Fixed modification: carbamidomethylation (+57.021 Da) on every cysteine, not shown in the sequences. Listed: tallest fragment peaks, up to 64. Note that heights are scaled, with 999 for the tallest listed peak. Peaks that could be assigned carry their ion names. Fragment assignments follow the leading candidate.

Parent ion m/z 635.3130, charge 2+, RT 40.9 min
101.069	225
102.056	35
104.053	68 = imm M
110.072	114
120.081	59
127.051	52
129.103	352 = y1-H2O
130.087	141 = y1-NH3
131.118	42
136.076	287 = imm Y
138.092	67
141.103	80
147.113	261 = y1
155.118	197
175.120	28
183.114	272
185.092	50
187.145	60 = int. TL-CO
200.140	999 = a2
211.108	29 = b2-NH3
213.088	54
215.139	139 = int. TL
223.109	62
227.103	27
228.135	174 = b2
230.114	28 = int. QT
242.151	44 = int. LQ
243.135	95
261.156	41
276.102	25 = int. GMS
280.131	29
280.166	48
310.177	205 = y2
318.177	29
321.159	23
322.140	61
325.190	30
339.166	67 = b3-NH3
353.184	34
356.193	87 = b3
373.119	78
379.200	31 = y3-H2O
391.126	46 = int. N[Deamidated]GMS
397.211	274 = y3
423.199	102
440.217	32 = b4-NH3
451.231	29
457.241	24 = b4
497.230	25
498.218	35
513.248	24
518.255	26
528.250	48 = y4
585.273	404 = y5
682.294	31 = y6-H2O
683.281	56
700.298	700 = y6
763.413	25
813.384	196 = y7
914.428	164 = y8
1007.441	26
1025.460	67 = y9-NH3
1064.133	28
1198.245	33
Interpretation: NLQTLN[Deamidated]GMSYK
Probability correct: 0.99
Modified residues: deamidation on N6; Precursor mass error: +3.4 ppm; Bond coverage: 9 of 10; Source protein: SSD domain-containing protein (HMPREF9195_01202, A0AA87NQB9); Position in protein: 186-196; Observed mass: 1268.611 Da

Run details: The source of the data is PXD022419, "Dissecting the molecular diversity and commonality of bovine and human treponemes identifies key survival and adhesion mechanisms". The proteins had been digested by trypsin. The mass spectrometer was Q Exactive.